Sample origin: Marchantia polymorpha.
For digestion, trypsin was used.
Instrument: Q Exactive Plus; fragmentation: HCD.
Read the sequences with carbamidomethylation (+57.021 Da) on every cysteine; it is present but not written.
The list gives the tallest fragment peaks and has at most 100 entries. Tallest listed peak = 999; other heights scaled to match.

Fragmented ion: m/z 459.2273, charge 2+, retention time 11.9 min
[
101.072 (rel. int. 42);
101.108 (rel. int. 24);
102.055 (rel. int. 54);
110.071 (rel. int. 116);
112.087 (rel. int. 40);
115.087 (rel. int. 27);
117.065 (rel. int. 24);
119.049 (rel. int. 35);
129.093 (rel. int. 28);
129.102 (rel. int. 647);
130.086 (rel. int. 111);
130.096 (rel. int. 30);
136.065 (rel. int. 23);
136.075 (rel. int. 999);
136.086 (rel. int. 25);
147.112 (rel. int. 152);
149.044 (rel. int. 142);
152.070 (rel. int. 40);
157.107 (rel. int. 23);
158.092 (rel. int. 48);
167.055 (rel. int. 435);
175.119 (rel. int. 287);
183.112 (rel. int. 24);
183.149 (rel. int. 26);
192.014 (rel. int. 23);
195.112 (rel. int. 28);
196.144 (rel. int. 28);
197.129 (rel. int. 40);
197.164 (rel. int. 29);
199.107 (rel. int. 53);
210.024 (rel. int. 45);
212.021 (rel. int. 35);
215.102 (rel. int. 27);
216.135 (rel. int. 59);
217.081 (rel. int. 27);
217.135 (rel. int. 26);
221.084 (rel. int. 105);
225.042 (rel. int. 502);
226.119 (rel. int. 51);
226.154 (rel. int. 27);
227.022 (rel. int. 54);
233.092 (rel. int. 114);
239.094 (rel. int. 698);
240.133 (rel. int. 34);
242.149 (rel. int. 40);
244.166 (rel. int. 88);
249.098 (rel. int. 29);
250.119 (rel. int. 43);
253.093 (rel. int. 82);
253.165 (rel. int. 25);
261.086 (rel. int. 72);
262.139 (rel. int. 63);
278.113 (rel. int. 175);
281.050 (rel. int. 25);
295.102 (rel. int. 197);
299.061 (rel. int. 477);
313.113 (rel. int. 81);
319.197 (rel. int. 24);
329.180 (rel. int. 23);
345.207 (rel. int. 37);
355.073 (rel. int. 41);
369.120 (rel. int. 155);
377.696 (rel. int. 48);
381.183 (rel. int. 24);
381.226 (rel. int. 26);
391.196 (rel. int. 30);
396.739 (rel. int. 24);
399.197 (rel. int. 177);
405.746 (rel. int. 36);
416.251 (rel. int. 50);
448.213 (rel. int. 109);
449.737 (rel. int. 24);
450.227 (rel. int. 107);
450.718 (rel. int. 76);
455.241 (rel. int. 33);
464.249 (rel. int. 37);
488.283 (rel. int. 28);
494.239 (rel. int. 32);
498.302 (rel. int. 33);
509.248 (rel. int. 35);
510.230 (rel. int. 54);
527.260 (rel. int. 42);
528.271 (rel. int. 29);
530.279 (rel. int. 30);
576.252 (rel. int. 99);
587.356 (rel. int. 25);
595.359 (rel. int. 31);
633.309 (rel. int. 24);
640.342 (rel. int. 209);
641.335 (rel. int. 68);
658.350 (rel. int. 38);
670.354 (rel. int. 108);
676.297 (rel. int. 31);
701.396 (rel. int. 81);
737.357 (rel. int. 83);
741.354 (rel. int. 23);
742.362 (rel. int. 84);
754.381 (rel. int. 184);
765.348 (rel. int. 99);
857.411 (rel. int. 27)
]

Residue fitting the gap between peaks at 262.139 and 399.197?
The difference is 137.058, which corresponds to histidine (H), residue mass 137.059.

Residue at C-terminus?
The residue is lysine (K).

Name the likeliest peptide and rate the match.
1. YNLQHDK | 0.99

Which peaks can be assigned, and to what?
immonium Y = 136.075, y(1)-H2O = 129.102, y(5) = 640.342, y(6) = 754.381, y(3) = 399.197, b(2) = 278.113, y(1) = 147.112, immonium H = 110.071, y(1)-NH3 = 130.086, y(6)-NH3 = 737.357, precursor-NH3²⁺ = 450.718, b(2)-NH3 = 261.086, y(2) = 262.139, y(4)-NH3 = 510.230, y(6)²⁺ = 377.696, a(2) = 250.119, immonium Q = 101.072, y(4) = 527.260, y(4)-H2O = 509.248, b(3) = 391.196, y(3)-H2O = 381.183, immonium K = 101.108

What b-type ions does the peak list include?
b2 and b3.